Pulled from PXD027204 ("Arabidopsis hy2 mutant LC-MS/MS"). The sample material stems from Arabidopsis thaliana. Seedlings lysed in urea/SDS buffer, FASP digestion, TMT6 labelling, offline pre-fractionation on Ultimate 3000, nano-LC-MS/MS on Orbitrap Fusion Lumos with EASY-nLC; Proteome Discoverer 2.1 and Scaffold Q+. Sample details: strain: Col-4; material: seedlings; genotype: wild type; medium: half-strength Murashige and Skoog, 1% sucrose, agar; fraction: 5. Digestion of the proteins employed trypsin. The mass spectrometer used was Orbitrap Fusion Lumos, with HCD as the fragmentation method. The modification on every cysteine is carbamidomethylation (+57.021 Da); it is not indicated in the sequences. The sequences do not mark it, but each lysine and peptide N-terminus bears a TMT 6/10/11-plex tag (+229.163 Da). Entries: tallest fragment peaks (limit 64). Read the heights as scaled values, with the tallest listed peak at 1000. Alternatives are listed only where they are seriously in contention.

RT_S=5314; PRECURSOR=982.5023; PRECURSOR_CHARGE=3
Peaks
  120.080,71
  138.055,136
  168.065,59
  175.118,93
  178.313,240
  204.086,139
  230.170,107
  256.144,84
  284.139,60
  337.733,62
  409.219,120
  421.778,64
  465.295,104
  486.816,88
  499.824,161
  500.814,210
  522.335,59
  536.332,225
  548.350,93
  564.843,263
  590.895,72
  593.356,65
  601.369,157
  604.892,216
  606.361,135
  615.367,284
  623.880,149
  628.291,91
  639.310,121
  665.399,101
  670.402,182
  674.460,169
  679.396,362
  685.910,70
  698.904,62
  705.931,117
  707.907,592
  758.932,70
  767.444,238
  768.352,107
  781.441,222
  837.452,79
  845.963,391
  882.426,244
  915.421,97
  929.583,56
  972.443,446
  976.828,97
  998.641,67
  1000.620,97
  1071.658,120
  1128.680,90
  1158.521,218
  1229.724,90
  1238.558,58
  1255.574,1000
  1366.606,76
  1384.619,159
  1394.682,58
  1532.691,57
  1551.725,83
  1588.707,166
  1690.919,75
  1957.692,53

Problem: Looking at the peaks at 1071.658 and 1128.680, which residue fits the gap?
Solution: The difference is 57.022, which corresponds to glycine (G), residue mass 57.021.

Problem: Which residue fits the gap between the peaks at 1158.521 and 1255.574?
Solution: Observed 97.053, residue mass 97.053, matched to proline (P).

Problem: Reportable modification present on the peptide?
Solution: No modifications to list.

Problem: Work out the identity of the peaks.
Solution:
ion	m/z
y10	1255.574
b11^2	707.907
y8	972.443
b13^2	845.963
b10^2	679.396
b9^2	615.367
b8^2	564.843
b7^2	536.332
b12^2	781.441
y9	1158.521
b6^2	500.814
b2	674.460
y13	1588.707
y11	1384.619
b9-18^2	606.361
y5	639.310
b7	1071.658
y3	409.219
y6	768.352
whole tag	230.170
b5^2	465.295
p-17^3	976.828
b6	1000.620
y7	915.421
y1	175.118
y10^2	628.291
b8	1128.680
b9	1229.724
internal PW-28	256.144
b13-17^2	837.452
y11-18	1366.606
b13	1690.919
imm. F	120.080
b4^2	421.778
b11-18^2	698.904
b2^2	337.733
internal PW	284.139
y10-17	1238.558
b5	929.583

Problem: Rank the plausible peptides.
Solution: SKPASAAGTQGFEPWGFETESFR
ID confidence: 0.99
Alternatives: nothing close